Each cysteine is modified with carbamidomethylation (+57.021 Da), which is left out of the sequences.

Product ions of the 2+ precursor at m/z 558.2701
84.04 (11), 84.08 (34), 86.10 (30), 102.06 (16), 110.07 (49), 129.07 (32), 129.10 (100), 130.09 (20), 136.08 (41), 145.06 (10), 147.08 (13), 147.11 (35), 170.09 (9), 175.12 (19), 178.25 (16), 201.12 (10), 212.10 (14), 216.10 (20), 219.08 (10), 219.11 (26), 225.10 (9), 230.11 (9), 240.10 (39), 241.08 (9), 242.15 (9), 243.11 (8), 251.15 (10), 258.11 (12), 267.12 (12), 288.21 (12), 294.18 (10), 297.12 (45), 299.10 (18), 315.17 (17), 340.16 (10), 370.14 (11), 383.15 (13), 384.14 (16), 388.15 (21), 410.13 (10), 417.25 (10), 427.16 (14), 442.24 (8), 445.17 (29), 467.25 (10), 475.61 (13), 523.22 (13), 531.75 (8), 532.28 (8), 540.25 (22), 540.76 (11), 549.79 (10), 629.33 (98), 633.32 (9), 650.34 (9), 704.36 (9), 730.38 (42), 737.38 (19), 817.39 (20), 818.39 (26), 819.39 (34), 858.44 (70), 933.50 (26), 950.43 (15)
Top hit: EQGATPDEIR
Match confidence: 99%
Modifications: none
Chemical formula: C45H74N14O19
Error: +0.2 ppm
Intensity explained: 33%
Bonds covered: 7 of 9
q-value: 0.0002
Neutral mass: 1114.526 Da
Order not fixed by the main ion series: E1-Q2, G3-A4
Fragment ions:
84.04 11 imm E-18
84.08 34 unknown
86.10 30 imm L/I
102.06 16 a1
110.07 49 unknown
129.07 32 unknown
129.10 100 unknown
130.09 20 unknown
136.08 41 unknown
145.06 10 unknown
147.08 13 unknown
147.11 35 unknown
170.09 9 unknown
175.12 19 y1
178.25 16 unknown
201.12 10 unknown
212.10 14 unknown
216.10 20 unknown
219.08 10 unknown
219.11 26 unknown
225.10 9 unknown
230.11 9 a2
240.10 39 b2-18
241.08 9 b2-17
242.15 9 unknown
243.11 8 unknown
251.15 10 unknown
258.11 12 b2
267.12 12 unknown
288.21 12 y2
294.18 10 unknown
297.12 45 b3-18
299.10 18 unknown
315.17 17 y5^2
340.16 10 unknown
370.14 11 unknown
383.15 13 unknown
384.14 16 unknown
388.15 21 unknown
410.13 10 unknown
417.25 10 y3
427.16 14 unknown
442.24 8 unknown
445.17 29 unknown
467.25 10 unknown
475.61 13 unknown
523.22 13 unknown
531.75 8 unknown
532.28 8 y4
540.25 22 unknown
540.76 11 unknown
549.79 10 unknown
629.33 98 y5
633.32 9 unknown
650.34 9 unknown
704.36 9 unknown
730.38 42 y6
737.38 19 unknown
817.39 20 unknown
818.39 26 unknown
819.39 34 unknown
858.44 70 y8
933.50 26 unknown
950.43 15 unknown
Probably co-isolated: NMHLLKPVSAHASHK/3 at m/z 557.30, with 147.11 (y1) | 383.15 (b3) | 442.24 (y4) | 650.34 (y6) | 737.38 (y7) | 933.50 (y9)

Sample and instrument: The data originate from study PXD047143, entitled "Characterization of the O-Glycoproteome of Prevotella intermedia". Sample species: Prevotella intermedia ATCC 25611 = DSM 20706. Sample conditions: strain: ATCC 25611. The proteins were cleaved with trypsin. What were the spectra measured on? Orbitrap Fusion Lumos.